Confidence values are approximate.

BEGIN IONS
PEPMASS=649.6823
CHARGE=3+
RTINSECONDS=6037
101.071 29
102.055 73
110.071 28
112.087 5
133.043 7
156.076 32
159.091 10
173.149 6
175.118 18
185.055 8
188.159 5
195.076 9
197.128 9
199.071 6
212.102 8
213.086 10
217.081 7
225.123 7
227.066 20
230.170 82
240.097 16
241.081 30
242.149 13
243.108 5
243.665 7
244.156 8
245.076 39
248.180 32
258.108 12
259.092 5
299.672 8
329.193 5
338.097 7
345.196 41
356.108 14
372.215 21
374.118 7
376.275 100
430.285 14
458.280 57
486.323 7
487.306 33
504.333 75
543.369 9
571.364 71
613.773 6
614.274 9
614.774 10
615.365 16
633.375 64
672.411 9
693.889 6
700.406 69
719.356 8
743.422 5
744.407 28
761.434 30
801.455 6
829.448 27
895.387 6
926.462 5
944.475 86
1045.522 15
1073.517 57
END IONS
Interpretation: [TMT6plex]-DLLEEDELQEQK[TMT6plex] 99%
Modifications: a TMT 6/10/11-plex tag on the N-terminus and a TMT 6/10/11-plex tag on K12 | Monoisotopic mass: 1946.0250 Da | Mass error: +0.0 ppm | Backbone bonds with an ion: 11 of 11 | From protein: Tyrosine-protein phosphatase non-receptor type 23 (Ptpn23, Q6PB44) | Residues: 461-472 | Organism: Mus musculus | Neutral mass: 1946.025 Da | Stretches of unproven order: none
Fragment matches:
y1	376.275
b6	944.475
whole tag	230.170
y2	504.333
imm. E	102.055
b3	571.364
b4	700.406
y3	633.375
b7	1073.517
b2	458.280
b1	345.196
internal-ED	245.076
y2-NH3	487.306
y4	761.434
internal-EE-H2O	241.081
imm. Q	101.071
y4-NH3	744.407
b5	829.448
y4-H2O²⁺	372.215
internal-ED-H2O	227.066
y3-H2O	615.365
internal-QE-H2O	240.097
a7	1045.522
a2	430.285
internal-EED-H2O	356.108
internal-LQ	242.149
internal-QE	258.108
a4	672.411
a3	543.369
y2-NH3²⁺	244.156
internal-ED-CO	217.081
y2-H2O	486.323
internal-EED	374.118
a5	801.455
y4-H2O	743.422
internal-EE	259.092
b6-H2O	926.462

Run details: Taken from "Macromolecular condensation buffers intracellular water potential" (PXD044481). Sample organism: Mus musculus. Experimental condition: material: primary lung fibroblasts; tmt channels: control, hypoosmotic, hyperosmotic, low temperature, high temperature (duplicates) mixed in one run. The proteins had been digested by trypsin. The spectra come from Q Exactive, and fragmentation was by HCD.